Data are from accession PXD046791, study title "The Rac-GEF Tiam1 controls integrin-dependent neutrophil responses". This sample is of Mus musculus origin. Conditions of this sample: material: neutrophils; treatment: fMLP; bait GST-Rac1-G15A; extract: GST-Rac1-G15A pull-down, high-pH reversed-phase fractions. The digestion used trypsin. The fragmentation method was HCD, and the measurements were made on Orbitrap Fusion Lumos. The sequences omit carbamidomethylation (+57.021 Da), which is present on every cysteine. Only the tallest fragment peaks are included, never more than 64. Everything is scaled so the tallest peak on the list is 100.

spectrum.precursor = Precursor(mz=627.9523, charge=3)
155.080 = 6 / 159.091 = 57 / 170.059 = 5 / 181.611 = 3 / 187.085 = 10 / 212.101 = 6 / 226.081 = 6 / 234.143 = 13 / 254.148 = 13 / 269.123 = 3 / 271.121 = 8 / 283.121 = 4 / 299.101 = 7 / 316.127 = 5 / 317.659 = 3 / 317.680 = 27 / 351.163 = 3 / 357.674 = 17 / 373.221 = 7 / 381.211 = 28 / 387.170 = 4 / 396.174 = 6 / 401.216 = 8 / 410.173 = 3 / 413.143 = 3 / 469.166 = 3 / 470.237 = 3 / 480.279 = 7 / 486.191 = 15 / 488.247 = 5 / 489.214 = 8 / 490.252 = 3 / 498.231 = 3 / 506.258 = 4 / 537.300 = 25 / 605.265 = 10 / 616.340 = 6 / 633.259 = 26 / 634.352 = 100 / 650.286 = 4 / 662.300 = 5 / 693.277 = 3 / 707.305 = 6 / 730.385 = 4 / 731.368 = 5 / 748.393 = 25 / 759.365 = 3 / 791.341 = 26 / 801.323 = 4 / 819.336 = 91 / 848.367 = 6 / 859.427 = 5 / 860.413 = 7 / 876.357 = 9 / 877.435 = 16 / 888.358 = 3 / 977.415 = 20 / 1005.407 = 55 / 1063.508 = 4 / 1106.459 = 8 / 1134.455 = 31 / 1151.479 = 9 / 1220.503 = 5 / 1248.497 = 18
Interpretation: [+42.0106]-DGDRFWWENPGVFSK
ID confidence: 0.85
Other candidates: something unlisted (prob. 0.15)
PTMs: acetylation on the N-terminus
Elemental formula: C88H116N22O25
Theoretical neutral mass: 1880.8482 Da
Explained intensity: 82%
Cleavages seen: 10 of 14
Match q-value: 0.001
Marked peaks:
  155.080 int. PG
  159.091 imm(W)
  212.101 int. NP
  234.143 y2
  254.148 int. PGV
  269.123 int. NPG
  316.127 int. WE
  317.680 y6^2
  381.211 y3
  401.216 int. PGVF
  410.173 b6^2
  469.166 b4-NH3
  480.279 y4
  486.191 b4
  488.247 int. PGVFS
  490.252 int. RFW
  537.300 y5
  605.265 a5
  616.340 y6-H2O
  633.259 b5
  634.352 y6
  693.277 b11-NH3^2
  730.385 y7-H2O
  731.368 y7-NH3
  748.393 y7
  791.341 a6
  801.323 b6-H2O
  819.336 b6
  859.427 y8-H2O
  860.413 y8-NH3
  877.435 y8
  977.415 a7
  1005.407 b7
  1063.508 y9
  1106.459 a8
  1134.455 b8
  1220.503 a9
  1248.497 b9